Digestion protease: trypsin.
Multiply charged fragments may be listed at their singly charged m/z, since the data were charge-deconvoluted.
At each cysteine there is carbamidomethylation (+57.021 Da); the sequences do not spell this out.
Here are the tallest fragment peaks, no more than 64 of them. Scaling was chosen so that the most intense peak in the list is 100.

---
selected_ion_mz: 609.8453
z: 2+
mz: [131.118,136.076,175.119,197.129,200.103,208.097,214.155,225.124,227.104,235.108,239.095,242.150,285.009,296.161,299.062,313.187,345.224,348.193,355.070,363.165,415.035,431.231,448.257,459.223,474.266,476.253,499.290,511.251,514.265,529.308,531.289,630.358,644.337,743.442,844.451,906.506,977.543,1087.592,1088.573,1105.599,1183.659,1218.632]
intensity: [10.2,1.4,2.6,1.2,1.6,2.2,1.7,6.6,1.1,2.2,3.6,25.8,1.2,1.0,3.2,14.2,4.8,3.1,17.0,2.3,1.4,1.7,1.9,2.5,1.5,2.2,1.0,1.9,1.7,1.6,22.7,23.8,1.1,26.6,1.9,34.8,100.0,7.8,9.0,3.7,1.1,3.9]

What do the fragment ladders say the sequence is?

Charge 2+ and m/z 609.8453 put the neutral mass of the precursor at 1217.676 Da.

y ladder from the C-terminus, baseline water + proton = 19.018:
y1 175.119: +156.101 = R
y3 345.224: +170.105 = a gap that fits A + V, or G + L/I (order open)
y4 474.266: +129.042 = E
y5 531.289: +57.023 = G
y6 630.358: +99.069 = V
y7 743.442: +113.084 = L/I
y8 906.506: +163.064 = Y
y9 977.543: +71.037 = A
y10 1105.599: +128.056 = Q
Difference between MH+ and the last y ion: 113.08 = L/I

Series: b; read from: N-terminus; start: a proton (1.007):
b2 242.150: +241.143 = a gap that fits L/I + Q (order open)
b3 313.187: +71.037 = A
b4 476.253: +163.066 = Y

Reading, N- to C-terminus: LQAYLVGE[170.105]R (unresolved stretches are given as masses). Any L could be I.

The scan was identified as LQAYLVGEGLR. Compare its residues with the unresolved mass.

170.105 = GL (calculated 170.106)
The whole peptide comes to 1217.677 Da, against 1217.676 measured.

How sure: 0.99
Peak labels:
  136.076 Imm-Y
  175.119 y1
  200.103 int(QA)
  214.155 a2
  225.124 b2-NH3
  235.108 int(AY)
  242.150 b2
  296.161 b3-NH3
  313.187 b3
  345.224 y3
  348.193 int(AYL)
  363.165 int(QAY)
  448.257 a4
  459.223 b4-NH3
  474.266 y4
  476.253 b4
  514.265 y5-NH3
  531.289 y5
  630.358 y6
  743.442 y7
  906.506 y8
  977.543 y9
  1087.592 y10-H2O
  1088.573 y10-NH3
  1105.599 y10